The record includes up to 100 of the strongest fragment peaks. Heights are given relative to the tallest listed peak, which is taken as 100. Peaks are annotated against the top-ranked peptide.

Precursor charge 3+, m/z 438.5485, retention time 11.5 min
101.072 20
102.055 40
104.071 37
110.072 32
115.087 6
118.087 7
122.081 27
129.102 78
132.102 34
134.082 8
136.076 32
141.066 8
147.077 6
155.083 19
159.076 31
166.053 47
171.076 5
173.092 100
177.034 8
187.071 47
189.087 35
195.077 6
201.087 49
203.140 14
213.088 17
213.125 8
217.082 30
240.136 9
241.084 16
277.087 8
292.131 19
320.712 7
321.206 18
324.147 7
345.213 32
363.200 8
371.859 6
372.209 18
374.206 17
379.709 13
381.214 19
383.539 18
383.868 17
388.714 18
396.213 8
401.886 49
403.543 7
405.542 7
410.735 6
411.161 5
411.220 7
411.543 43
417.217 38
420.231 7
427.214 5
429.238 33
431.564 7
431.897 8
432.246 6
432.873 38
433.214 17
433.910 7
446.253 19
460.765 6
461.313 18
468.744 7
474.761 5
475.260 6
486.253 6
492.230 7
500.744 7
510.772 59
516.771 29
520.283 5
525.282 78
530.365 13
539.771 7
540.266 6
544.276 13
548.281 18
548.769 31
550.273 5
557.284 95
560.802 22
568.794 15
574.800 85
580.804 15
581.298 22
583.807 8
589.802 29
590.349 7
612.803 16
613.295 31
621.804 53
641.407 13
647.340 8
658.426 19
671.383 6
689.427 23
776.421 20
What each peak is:
ion	m/z
a2	173.092
y8++	557.284
b9++	574.800
y8-CH4SO++	525.282
b8++	510.772
y9++	621.804
b2	201.087
y1	166.053
E immonium	102.055
precursor-NH3+++	432.873
precursor-CH4SO+++	417.217
H immonium	110.072
y8-NH3++	548.769
y9-NH3++	613.295
y9-CH4SO++	589.802
b5-NH3	581.298
Q immonium	101.072
b7++	446.253
y8-H2O++	548.281
y9-H2O++	612.803
y2-NH3	277.087
y7-CH4SO++	468.744
y7++	500.744
y7-NH3++	492.230
y8+++	371.859
Candidates:
#1 AELQRRHEQM[Oxidation] | 90%
Monoisotopic mass: 1312.6306 Da
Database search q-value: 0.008
Taxon: Homo sapiens
Measured neutral mass: 1312.624 Da
Stretches of unproven order: Q4-H7

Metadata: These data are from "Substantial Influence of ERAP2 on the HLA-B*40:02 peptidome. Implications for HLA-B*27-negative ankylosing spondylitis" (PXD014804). This one is from Homo sapiens. Sample conditions: strain: HMy2.C1R transfected with HLA-B*40:02; material: B lymphoblastoid cells; extract: HLA class I-bound peptides (W6/32 immunoaffinity, acid elution). No protease step here; the peptides were measured undigested. Measured on Q Exactive (HCD).